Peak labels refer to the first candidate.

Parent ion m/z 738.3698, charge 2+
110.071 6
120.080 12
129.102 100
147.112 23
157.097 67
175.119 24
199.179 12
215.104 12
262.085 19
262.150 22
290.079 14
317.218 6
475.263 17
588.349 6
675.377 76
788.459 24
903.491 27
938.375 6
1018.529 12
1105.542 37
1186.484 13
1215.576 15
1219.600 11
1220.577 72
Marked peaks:
175.119	y1
262.150	y2
475.263	y4
588.349	y5
675.377	y6
788.459	y7
903.491	y8
1018.529	y9
1105.542	y10
1220.577	y11
157.097	b2
129.102	a2
215.104	int. VD
Proposed sequence: GVVDSN[Deamidated]DLSLNVSR, 0.99
Elemental formula: C60H102N18O25; Calculated mass: 1474.7264 Da; Error: -0.9 ppm; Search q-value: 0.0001; From protein: Chaperone protein HtpG (htpG, Q88FB9); Protein's organism: Pseudomonas putida; Order not shown by the fragments: G1-V2, N11-V12

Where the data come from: Organism of origin: Pseudomonas putida KT2440. The sample: strain: PaW85 (KT2440 isogenic); material: whole cells; genotype: wild type; medium: M9 glucose + casamino acids; time: mid-log phase. Proteins were subjected to digestion with trypsin. The mass spectrometer used for acquisition was LTQ Orbitrap XL.